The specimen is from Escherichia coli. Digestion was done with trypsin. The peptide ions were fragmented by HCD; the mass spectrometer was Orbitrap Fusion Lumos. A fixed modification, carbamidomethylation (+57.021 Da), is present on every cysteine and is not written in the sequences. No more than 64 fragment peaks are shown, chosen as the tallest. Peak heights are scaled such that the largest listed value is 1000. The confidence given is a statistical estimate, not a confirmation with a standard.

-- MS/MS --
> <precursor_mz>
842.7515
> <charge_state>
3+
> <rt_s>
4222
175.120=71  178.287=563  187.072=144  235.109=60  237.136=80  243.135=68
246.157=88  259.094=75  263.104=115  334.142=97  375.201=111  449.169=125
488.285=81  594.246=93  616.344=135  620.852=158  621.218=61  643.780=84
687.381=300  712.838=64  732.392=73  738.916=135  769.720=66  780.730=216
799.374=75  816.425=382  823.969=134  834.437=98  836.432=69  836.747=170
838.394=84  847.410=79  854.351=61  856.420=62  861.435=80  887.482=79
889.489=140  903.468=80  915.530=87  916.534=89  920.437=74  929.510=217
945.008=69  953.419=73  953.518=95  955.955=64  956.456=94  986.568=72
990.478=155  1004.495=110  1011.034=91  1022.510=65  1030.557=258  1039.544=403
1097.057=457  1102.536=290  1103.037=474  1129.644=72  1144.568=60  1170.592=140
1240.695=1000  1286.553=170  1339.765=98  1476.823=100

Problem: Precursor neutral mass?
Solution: Take the m/z, subtract 1.00728, multiply what remains by 3, and you get 2525.233 Da.

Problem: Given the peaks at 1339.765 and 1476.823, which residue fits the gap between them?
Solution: Measured gap 137.058 versus residue mass 137.059: a match to histidine (H).

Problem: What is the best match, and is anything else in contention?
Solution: ADFDGDQMAVHVPLTLEAQLEAR
Certainty: 99%

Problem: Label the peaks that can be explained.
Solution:
y1	175.120
b2	187.072
internal DF-CO	235.109
internal VH	237.136
internal LE	243.135
y2	246.157
internal DF	263.104
b3	334.142
y3	375.201
b4	449.169
y4	488.285
b11^2	594.246
y5	616.344
y11^2	620.852
b6	621.218
b12^2	643.780
y6	687.381
y13^2	738.916
y21^3	780.730
b15^2	799.374
y7	816.425
y15^2	823.969
precursor-H2O^3	836.747
b16-NH3^2	847.410
y16^2	889.489
b17^2	920.437
y8	929.510
y17-NH3^2	945.008
y17^2	953.518
b18^2	955.955
b18^2 M+1	956.456
y18^2	1011.034
y9	1030.557
y19^2	1039.544
y20^2	1097.057
y21^2	1170.592
y11	1240.695
b12	1286.553
y12	1339.765
y13	1476.823